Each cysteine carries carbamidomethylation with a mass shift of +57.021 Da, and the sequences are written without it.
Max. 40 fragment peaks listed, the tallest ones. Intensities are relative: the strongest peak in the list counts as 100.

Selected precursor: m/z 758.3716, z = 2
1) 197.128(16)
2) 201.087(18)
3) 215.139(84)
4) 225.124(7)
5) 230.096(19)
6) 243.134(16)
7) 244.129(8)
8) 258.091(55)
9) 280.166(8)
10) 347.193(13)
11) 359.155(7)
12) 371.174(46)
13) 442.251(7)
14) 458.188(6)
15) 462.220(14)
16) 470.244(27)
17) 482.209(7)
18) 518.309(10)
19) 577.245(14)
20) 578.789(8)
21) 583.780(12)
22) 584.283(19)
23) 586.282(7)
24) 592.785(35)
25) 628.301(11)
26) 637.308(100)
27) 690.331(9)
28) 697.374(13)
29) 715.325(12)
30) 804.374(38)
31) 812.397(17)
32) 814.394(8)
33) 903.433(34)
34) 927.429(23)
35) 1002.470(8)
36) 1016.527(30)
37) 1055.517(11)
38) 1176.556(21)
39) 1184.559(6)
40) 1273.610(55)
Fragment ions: y3 347.19; y4 462.22; y5 577.25; y6 690.33; y7 804.37; y9 1016.53; y10 1176.56; y11 1273.61; y11 2+ 637.31; b2 243.13; y2-H2O 201.09; y11-H2O 2+ 628.30; b2-H2O 225.12; b4-H2O 482.21; a2 215.14; PC-CO internal 230.10; DK internal 244.13; PC internal 258.09; DDK internal 359.16; LPC internal 371.17; NLDD internal 458.19; PCLV internal 470.24; PCLVN internal 584.28; PCLVNL internal 697.37
Proposed peptide: ELPCLVNLDDKEA
Confidence: 99%
Alternatives: n/a
PTMs: only the fixed ones
Elemental formula: C64H106N16O24S
Intensity explained: 74%
Bond coverage: 8 of 12
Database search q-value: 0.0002
Protein match: Phosphoglycerate kinase (pgk, O66519)
Location: 385-397
Species: Aquifex aeolicus
Neutral mass: 1514.729 Da
Stretches of unproven order: E1-L2, L5-V6, K11-A13

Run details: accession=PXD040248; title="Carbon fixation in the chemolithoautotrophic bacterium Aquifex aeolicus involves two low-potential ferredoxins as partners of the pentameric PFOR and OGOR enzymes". Origin (species): Aquifex aeolicus. Conditions of this sample: strain: VF5; material: cells; medium: SME mineral medium with H2/CO2 and thiosulfate; time: late exponential phase; extract: soluble fraction. Digestion: trypsin. Fragmentation: HCD; instrument: Q Exactive.